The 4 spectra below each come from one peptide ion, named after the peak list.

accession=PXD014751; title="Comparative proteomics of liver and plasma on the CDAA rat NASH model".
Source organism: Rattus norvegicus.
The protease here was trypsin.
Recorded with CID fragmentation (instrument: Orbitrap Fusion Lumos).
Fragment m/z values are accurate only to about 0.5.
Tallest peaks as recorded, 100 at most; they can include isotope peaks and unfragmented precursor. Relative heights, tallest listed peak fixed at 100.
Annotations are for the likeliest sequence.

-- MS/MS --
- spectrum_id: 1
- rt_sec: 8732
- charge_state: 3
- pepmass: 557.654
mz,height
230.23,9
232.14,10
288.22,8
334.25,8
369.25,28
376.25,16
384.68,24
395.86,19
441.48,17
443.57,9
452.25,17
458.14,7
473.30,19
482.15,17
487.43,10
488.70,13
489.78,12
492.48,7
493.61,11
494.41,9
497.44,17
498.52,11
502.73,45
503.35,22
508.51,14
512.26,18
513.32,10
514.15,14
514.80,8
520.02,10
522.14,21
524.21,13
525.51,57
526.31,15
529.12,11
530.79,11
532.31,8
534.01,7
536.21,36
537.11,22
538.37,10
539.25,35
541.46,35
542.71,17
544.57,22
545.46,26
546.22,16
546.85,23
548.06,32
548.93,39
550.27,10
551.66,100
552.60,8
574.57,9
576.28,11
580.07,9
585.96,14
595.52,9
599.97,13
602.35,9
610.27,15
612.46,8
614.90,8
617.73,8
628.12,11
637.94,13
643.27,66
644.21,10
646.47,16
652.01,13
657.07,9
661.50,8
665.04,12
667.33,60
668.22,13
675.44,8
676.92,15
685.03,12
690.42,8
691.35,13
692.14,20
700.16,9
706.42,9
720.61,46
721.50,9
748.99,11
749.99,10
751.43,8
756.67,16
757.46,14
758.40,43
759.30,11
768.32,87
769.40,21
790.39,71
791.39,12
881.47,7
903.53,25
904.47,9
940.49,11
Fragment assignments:
y2	232.14
y6(2+)	334.25
y7(2+)	384.68
y8(2+)	441.48
b6(2+)	452.25
y4	482.15
b7(2+)	502.73
y9(2+)	514.80
precursor-18(3+)	551.66
b9(2+)	595.52
y5	610.27
y11-18(2+)	612.46
b4	643.27
b4 13C	644.21
b10(2+)	652.01
y6	667.33
y6 13C	668.22
b11(2+)	720.61
b12(2+)	748.99
y7-17	751.43
y7	768.32
y7 13C	769.40
b5	790.39
b5 13C	791.39
y8	881.47
b6	903.53
b6 13C	904.47
ID: [+229.1629]-VTVNFLTGQLHGR (0.99)

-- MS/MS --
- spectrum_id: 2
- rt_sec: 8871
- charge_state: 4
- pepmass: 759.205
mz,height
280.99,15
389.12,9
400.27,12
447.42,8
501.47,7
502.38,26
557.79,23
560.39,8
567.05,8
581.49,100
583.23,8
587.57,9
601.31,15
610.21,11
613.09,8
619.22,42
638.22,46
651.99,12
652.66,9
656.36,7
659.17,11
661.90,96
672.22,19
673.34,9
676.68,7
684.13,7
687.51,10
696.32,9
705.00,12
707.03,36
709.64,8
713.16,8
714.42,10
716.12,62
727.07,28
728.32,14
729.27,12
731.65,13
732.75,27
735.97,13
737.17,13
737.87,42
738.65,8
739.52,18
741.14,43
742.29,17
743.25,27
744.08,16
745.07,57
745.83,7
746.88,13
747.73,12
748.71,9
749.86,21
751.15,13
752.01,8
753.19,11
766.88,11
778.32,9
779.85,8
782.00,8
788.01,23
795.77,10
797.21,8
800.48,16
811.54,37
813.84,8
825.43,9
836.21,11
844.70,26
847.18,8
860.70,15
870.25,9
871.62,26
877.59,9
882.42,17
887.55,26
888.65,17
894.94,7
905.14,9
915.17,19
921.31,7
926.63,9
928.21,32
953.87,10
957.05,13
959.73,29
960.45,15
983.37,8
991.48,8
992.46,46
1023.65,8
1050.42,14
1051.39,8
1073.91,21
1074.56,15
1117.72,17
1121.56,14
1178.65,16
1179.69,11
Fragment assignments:
y3	389.12
y4	502.38
b1	587.57
y5	601.31
b12(3+)	619.22
b13(3+)	638.22
b14(3+)	661.90
y7	800.48
b18(3+)	811.54
b10(2+)	836.21
b11(2+)	871.62
y8	887.55
y8 13C	888.65
b12(2+)	928.21
b14(2+)	992.46
y18(2+)	1023.65
y9	1050.42
y9 13C	1051.39
b6 or y19(2+)	1074.56
y10	1121.56
y11	1178.65
y11 13C	1179.69
ID: [+229.1629]-K[+229.1629]VISTSK[+229.1629]APAAIGAYSQAVLVDR picked at isotope +1 (0.99)

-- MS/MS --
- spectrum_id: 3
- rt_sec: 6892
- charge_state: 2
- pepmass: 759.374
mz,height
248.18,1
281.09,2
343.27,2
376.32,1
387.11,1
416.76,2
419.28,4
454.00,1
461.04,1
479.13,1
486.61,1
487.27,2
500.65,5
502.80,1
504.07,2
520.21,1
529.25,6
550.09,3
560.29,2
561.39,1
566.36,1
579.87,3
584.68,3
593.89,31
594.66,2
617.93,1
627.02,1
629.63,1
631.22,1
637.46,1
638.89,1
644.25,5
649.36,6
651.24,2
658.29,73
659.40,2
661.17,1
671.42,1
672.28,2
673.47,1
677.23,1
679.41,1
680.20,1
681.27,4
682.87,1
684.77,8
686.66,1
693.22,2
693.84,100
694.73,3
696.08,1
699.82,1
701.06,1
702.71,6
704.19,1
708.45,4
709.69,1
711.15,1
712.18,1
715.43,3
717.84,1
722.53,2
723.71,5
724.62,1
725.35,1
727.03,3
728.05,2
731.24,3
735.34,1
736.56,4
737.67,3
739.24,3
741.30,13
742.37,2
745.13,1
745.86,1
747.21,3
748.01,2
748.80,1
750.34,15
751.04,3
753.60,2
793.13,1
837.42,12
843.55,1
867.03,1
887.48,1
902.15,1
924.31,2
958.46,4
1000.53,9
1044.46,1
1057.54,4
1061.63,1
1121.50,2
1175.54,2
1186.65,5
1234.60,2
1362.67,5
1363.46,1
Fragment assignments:
b7(2+)	419.28
b9(2+)	529.25
b10(2+)	593.89
b11(2+)	658.29
y6	681.27
b12-18(2+)	684.77
b12(2+)	693.84
b6	708.45
precursor-18(2+)	750.34
b7	837.42
b8	1000.53
b9	1057.54
b10	1186.65
ID: [+229.1629]-IGGHGGEYGEEAL (0.99)

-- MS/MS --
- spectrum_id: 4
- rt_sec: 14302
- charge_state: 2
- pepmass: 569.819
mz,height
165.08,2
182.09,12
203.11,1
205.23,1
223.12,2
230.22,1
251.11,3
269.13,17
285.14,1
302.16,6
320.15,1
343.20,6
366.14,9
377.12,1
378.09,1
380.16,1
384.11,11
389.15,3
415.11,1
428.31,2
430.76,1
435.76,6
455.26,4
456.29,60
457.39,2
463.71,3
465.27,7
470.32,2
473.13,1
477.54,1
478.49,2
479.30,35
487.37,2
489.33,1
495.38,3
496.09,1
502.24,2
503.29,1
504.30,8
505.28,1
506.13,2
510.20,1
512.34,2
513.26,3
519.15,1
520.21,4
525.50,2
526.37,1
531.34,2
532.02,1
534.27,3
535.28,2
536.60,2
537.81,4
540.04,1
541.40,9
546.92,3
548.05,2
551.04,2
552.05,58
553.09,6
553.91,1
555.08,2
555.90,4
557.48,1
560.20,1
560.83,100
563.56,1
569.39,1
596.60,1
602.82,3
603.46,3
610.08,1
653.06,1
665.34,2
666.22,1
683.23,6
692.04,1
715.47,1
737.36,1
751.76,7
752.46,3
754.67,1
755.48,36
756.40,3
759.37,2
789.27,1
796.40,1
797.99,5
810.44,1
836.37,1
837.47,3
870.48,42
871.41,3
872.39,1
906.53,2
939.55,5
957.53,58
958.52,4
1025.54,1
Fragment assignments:
y1	182.09
y2-18	251.11
y2	269.13
b1	343.20
y3-18	366.14
y3	384.11
b2	456.29
b2 13C	457.39
a3	541.40
precursor-18(2+)	560.83
y5	683.23
b4	755.48
b4 13C	756.40
b5	870.48
b5 13C	871.41
b6-18	939.55
b6	957.53
b6 13C	958.52
ID: [+229.1629]-LIIWDSY (0.95)